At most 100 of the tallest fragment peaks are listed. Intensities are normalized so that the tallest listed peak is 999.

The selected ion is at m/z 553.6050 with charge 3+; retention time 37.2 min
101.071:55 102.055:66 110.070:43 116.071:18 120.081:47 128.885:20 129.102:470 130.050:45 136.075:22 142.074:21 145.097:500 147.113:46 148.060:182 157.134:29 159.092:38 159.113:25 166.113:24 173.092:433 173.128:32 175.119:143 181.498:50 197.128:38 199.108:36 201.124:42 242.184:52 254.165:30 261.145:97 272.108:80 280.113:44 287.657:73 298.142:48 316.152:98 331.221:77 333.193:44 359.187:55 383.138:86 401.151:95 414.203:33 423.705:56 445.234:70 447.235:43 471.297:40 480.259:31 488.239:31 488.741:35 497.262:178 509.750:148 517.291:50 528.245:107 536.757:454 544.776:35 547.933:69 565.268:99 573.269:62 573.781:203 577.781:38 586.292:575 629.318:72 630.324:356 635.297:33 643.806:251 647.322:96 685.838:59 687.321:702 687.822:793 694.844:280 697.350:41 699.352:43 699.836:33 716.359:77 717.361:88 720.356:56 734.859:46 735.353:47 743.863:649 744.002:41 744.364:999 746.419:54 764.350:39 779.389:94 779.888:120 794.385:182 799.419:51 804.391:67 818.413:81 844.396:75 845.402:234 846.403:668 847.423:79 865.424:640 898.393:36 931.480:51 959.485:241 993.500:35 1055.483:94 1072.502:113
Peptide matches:
1. TALSDVPEEAEGERR [99%]
PTMs: none; Formula: C67H111N21O28; Calculated mass: 1657.7907 Da; Precursor error: +1.5 ppm; Backbone bonds with an ion: 11 of 14; Organism: Toxoplasma gondii
Explained peaks: Imm-E = 102.055, a2 = 145.097, y2^2 = 166.113, b2 = 173.092, int LS-CO = 173.128, y1 = 175.119, int VP = 197.128, int LS = 201.124, int LSD-H2O = 298.142, int LSD = 316.152, y2 = 331.221, y6^2 = 359.187, y7^2 = 423.705, b5 = 488.239, y4 = 517.291, y9-NH3^2 = 528.245, y9^2 = 536.757, p-NH3^3 = 547.933, y10-NH3^2 = 577.781, y10^2 = 586.292, y11-NH3^2 = 635.297, y11^2 = 643.806, y12^2 = 687.321, y12^2 13C = 687.822, y6-H2O = 699.352, y6 = 717.361, y13-H2O^2 = 734.859, y13-NH3^2 = 735.353, y13^2 = 743.863, y13^2 13C = 744.364, y14^2 = 779.389, y14^2 13C = 779.888, y7 = 846.403, y9-NH3 = 1055.483, y9 = 1072.502

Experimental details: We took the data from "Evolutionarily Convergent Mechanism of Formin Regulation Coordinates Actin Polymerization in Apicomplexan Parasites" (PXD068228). The origin of the sample is Toxoplasma gondii ME49. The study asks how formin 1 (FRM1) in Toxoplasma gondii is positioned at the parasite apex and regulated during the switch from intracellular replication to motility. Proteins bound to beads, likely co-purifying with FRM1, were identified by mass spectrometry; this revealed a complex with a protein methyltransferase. Experimental condition: strain: ME49; extract: in-gel tryptic digest. The peptides come from proteins digested with trypsin. The measurements were made on Orbitrap Eclipse.